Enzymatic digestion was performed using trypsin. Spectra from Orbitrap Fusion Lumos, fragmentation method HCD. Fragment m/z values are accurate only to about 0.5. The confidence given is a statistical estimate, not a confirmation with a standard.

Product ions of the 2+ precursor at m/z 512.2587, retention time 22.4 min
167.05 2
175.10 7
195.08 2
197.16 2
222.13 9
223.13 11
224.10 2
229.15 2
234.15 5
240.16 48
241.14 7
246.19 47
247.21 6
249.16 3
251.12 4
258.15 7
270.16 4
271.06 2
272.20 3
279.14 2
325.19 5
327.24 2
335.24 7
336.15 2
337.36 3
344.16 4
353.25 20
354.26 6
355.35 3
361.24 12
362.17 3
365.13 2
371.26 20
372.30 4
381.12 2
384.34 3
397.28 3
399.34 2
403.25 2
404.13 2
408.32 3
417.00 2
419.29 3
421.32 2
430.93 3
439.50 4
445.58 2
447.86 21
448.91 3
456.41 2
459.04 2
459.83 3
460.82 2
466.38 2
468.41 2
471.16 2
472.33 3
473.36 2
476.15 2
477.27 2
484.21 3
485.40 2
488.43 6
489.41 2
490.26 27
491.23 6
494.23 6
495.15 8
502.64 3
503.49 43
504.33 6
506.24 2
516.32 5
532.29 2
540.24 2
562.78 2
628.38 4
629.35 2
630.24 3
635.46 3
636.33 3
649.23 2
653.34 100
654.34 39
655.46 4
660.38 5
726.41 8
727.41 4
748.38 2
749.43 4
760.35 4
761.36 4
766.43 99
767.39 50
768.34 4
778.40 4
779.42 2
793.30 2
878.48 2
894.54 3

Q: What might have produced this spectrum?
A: EKIYEDAR (99%)

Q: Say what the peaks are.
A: y1 175.10, y2-NH3 229.15, b2-H2O 240.16, y2 246.19, b2 258.15, y3-NH3 344.16, b3-H2O 353.25, y3 361.24, y3 isotope 362.17, b3 371.26, b3 isotope 372.30, y7(2+) 447.86, y4 490.26, y4 isotope 491.23, parent-H2O(2+) 503.49, b4-H2O 516.32, y5 653.34, y5 isotope 654.34, y6-H2O 748.38, y6-NH3 749.43, b6-H2O 760.35, y6 766.43, y6 isotope 767.39, b6 778.40, b6 isotope 779.42, y7 894.54

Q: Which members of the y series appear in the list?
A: y1, y2, y3, y4, y5, y6 and y7.

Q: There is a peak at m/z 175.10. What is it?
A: Ion: y1. m/z: 175.10. Corresponds to the last residue (R), charge 1+.

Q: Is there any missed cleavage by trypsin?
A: 1 missed, following K2.

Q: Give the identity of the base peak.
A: The identity of the m/z 653.34 peak is y5: the last 5 residues (YEDAR), charge 1+.